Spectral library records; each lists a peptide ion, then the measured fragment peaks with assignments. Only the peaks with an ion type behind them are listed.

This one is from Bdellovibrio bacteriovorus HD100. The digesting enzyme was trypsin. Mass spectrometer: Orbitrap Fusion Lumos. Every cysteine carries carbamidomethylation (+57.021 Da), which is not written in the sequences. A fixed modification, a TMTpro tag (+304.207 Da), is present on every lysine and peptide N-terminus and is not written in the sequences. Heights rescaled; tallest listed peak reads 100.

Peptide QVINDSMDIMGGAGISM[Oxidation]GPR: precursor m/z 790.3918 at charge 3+
BEGIN PEAKS
1320.681(8.7) b9
1213.595(9.9) y13-CH4SO
1207.593(83.5) b8
1190.570(5.5) b8-NH3
1189.577(4.4) b8-H2O
1162.576(6.4) y12
1099.573(7.9) y12-CH4SO isotope
1098.569(7.5) y12-CH4SO
1092.561(7.8) b7
1049.486(29.6) y11
985.486(58.1) y11-CH4SO
961.524(34.4) b6
943.513(24.2) b6-H2O
918.444(76.0) y10
874.493(40.3) b5
861.423(19.7) y9
854.446(91.0) y10-CH4SO
804.400(8.4) y8
797.424(28.0) y9-CH4SO
759.466(32.3) b4
740.403(15.5) y8-CH4SO
733.364(37.1) y7
669.366(33.4) y7-CH4SO
645.425(100.0) b3
612.343(8.7) y6-CH4SO
563.260(29.3) y5
532.341(99.9) b2
499.261(19.8) y5-CH4SO
449.132(11.3) internal DSMD
433.273(45.5) b1
334.105(15.0) internal DSM
329.191(12.4) y3
317.108(6.7) internal NDS
305.212(18.1) whole tag
299.097(10.0) internal NDS-H2O
272.171(5.7) y2
END PEAKS
Chance of being right: 99%